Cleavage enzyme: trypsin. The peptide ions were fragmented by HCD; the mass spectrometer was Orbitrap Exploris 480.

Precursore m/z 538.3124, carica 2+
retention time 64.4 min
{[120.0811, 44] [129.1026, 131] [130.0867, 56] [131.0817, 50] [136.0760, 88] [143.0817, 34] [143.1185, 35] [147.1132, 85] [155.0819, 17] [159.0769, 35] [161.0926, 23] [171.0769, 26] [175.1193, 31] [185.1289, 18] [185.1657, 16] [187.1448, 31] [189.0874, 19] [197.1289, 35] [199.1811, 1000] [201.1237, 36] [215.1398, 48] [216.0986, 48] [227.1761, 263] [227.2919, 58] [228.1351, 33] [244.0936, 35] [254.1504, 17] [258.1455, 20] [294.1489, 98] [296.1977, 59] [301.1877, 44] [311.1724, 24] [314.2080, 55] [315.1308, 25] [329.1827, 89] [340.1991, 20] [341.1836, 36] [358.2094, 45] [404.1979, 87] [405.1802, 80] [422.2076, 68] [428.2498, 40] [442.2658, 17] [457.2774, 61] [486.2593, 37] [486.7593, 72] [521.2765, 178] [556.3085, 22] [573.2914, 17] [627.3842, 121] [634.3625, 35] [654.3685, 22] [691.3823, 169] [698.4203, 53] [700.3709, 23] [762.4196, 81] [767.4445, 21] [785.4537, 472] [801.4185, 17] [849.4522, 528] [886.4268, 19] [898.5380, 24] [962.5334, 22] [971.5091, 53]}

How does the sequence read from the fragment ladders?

Taking the precursor at m/z 538.3124 with its charge of 2+, we get a neutral mass of 1074.610 Da.

y ladder (C-terminus first), start = water + proton (19.018):
y1 147.1132: +128.0954 = K
y2 294.1489: +147.0357 = M(+15.99)
y3 422.2076: +128.0587 = Q
y4 521.2765: +99.0689 = V
y5 634.3625: +113.0860 = L/I
y6 691.3823: +57.0198 = G
y7 762.4196: +71.0373 = A
y8 849.4522: +87.0326 = S
y9 962.5334: +113.0812 = L/I
From the last y ion to the whole peptide (MH+): 113.08 = L/I

b ladder as read from the N-terminus, with a proton (1.007) as the base:
b2 227.1761: +226.1688 = tentatively L/I + L/I
b3 314.2080: +87.0319 = S
b? 442.2658: +128.0578 = tentatively Q, or A + G, order unknown

The peptide in the match is LISAGIVQM(+15.99)K, at 1074.611 Da by calculation. These steps cannot tell L from I.

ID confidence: 99%
Fragment assignments:
- y1-H2O, 129.1026
- y1-NH3, 130.0867
- internal SA-CO, 131.0817
- y1, 147.1132
- internal SA, 159.0769
- a2, 199.1811
- internal IS, 201.1237
- internal SAG, 216.0986
- b2, 227.1761
- internal VQ, 228.1351
- y2, 294.1489
- b3-H2O, 296.1977
- b3, 314.2080
- internal ISAG, 329.1827
- y3-CH4SO, 358.2094
- y3-H2O, 404.1979
- y3-NH3, 405.1802
- y3, 422.2076
- b5, 442.2658
- y4-CH4SO, 457.2774
- y4, 521.2765
- y6-CH4SO, 627.3842
- y5, 634.3625
- y6, 691.3823
- y7-CH4SO, 698.4203
- y7, 762.4196
- y8-CH4SO, 785.4537
- y8, 849.4522
- y9-CH4SO, 898.5380
- y9, 962.5334